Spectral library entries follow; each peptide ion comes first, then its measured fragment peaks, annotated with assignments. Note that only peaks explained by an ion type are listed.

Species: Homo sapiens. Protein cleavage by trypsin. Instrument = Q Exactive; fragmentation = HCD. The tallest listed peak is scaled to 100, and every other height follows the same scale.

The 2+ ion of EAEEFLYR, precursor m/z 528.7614
84.046 20 imm(E-H2O)
86.098 100 imm(L/I)
102.056 52 a1
120.082 29 imm(F)
136.077 16 imm(Y)
173.094 19 a2
175.122 24 y1
183.079 23 b2-H2O
201.088 9 b2
312.120 12 b3-H2O
338.187 34 y2
441.170 11 b4-H2O
451.269 27 y3
598.342 37 y4
709.361 9 y5-H2O
727.389 26 y5
856.422 18 y6
Est. probability: 99%

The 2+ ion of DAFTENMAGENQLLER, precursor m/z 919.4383
175.121 27 y1
187.074 12 b2
244.095 6 int(EN)
249.129 10 int(FT)
304.166 18 y2
334.145 14 b3
417.254 12 y3
435.197 12 b4
530.340 11 y4
546.236 11 b5-H2O
564.239 6 b5
660.280 8 b6-H2O
661.266 9 b6-NH3
772.438 19 y6
809.334 11 b7
901.485 23 y7
941.492 8 y8-NH3
958.509 100 y8
1012.518 6 y9-NH3
1029.544 97 y9
1160.592 32 y10
1257.601 6 y11-NH3
1274.630 53 y11
1386.641 6 y12-NH3
1403.698 25 y12
1504.714 14 y13
Est. probability: 99%

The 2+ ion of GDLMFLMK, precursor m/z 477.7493
84.081 8 imm(K-NH3)
86.097 100 imm(L/I)
104.055 3 imm(M)
120.082 13 imm(F)
129.104 12 y1-H2O
130.088 8 y1-NH3
145.063 5 a2
147.115 13 y1
173.058 7 b2
201.126 15 int(DL-CO)
217.139 5 int(LM-CO)
229.118 4 int(DL)
245.136 3 int(LM)
258.144 3 a3
261.160 3 int(FL)
278.154 12 y2
286.141 4 b3
391.241 5 y3
538.309 10 y4
669.347 12 y5
782.445 5 y6
Est. probability: 99%

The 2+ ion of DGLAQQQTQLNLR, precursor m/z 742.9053
173.058 8 b2
175.121 36 y1
200.106 25 int(AQ)
242.152 15 int(QL)
257.128 13 int(QQ)
258.150 28 a3
286.143 100 b3
288.208 21 y2
357.180 36 b4
358.179 12 int(QQT)
402.252 35 y3
457.249 8 a5
485.240 14 b5
515.338 35 y4
555.815 18 y9-H2O++
613.304 11 b6
643.401 30 y5
872.508 80 y7
982.550 8 y8-H2O
983.545 27 y8-NH3
1000.568 91 y8
1111.613 22 y9-NH3
1128.632 54 y9
1182.634 8 y10-NH3
1199.671 31 y10
Est. probability: 99%